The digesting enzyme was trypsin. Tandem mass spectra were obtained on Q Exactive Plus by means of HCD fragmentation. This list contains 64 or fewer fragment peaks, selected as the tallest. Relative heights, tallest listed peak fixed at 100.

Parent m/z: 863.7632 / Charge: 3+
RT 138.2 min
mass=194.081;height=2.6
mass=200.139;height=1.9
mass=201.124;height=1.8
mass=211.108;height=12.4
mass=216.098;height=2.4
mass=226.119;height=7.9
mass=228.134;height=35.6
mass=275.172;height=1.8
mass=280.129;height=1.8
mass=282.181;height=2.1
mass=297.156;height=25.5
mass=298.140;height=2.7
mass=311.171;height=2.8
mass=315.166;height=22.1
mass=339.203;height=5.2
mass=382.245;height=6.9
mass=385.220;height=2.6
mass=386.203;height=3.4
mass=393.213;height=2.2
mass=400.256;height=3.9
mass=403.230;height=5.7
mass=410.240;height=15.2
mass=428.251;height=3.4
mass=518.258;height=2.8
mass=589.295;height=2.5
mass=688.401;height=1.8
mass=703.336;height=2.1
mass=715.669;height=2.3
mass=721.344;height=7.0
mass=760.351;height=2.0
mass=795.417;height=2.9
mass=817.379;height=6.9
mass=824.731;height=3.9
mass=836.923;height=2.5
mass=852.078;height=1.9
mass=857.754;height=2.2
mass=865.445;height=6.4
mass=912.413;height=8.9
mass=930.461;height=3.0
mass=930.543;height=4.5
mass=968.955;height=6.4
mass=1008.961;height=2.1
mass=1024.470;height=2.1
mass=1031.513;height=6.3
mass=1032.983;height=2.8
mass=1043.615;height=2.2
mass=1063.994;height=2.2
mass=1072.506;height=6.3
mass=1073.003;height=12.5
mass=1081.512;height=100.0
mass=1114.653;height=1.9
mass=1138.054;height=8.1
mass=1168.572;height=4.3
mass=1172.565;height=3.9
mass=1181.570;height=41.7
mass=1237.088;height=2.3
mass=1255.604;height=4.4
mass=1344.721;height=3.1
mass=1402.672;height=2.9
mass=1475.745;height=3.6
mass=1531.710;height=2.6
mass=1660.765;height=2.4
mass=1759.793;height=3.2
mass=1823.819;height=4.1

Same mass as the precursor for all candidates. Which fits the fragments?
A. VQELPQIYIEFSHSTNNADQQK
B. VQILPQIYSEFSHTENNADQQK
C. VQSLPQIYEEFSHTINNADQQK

Option C, VQSLPQIYEEFSHTINNADQQK. Number of matched b and y ions: 8 for A, 8 for B and 23 for C.

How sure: 0.99
Ion assignments: 200.14 = a2; 201.12 = internal-SL; 211.11 = b2-NH3; 216.10 = internal-QS; 226.12 = internal-PQ; 228.13 = b2; 275.17 = y2; 297.16 = b3-H2O; 298.14 = b3-NH3; 315.17 = b3; 339.20 = internal-LPQ; 385.22 = y3-H2O; 386.20 = y3-NH3; 400.26 = a4; 403.23 = y3; 410.24 = b4-H2O; 428.25 = b4; 518.26 = y4; 589.30 = y5; 703.34 = y6; 760.35 = internal-PQIYEE; 817.38 = y7; 857.75 = precursor-H2O 3+; 912.41 = y15 2+; 930.46 = y8; 968.96 = y16 2+; 1024.47 = y17-NH3 2+; 1031.51 = y9; 1032.98 = y17 2+; 1072.51 = y18-H2O 2+; 1073.00 = y18-NH3 2+; 1081.51 = y18 2+; 1138.05 = y19 2+; 1168.57 = y10; 1172.57 = y20-H2O 2+; 1181.57 = y20 2+; 1237.09 = y21-NH3 2+; 1255.60 = y11; 1402.67 = y12; 1531.71 = y13; 1660.77 = y14; 1823.82 = y15